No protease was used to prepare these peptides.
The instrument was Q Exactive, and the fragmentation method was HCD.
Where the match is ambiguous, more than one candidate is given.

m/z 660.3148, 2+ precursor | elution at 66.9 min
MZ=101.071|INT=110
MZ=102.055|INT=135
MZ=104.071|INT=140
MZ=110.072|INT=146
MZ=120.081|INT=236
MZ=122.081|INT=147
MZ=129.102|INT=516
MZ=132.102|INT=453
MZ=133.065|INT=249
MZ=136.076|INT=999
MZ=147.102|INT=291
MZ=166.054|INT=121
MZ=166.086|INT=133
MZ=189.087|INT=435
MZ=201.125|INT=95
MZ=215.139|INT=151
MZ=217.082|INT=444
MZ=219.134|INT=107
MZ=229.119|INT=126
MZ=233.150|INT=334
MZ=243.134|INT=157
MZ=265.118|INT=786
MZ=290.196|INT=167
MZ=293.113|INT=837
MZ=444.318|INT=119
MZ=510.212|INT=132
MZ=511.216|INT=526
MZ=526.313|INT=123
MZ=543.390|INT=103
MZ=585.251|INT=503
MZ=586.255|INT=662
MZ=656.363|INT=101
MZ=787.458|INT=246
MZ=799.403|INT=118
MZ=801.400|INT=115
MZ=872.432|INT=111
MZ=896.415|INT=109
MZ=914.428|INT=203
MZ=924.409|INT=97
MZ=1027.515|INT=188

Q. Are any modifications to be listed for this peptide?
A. Yes, oxidation on M5.

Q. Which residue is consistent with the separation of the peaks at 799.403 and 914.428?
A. The spacing comes out at 115.025. That corresponds to aspartate (D), residue mass 115.027.

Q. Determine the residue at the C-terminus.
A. Leucine or isoleucine (L/I).

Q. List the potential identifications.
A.
  YEIDM(+15.99)KQYTL - confident, 99%

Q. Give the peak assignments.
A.
101.071	immonium Q
102.055	immonium E
132.102	y1
136.076	immonium Y
201.125	internal-ID-CO
215.139	y2-H2O
229.119	internal-ID
233.150	y2
243.134	internal-EI
265.118	a2
293.113	b2
586.255	b9-NH3++
799.403	y6
896.415	y7-H2O
914.428	y7
924.409	b7
1027.515	y8

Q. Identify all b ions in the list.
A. b2 and b7.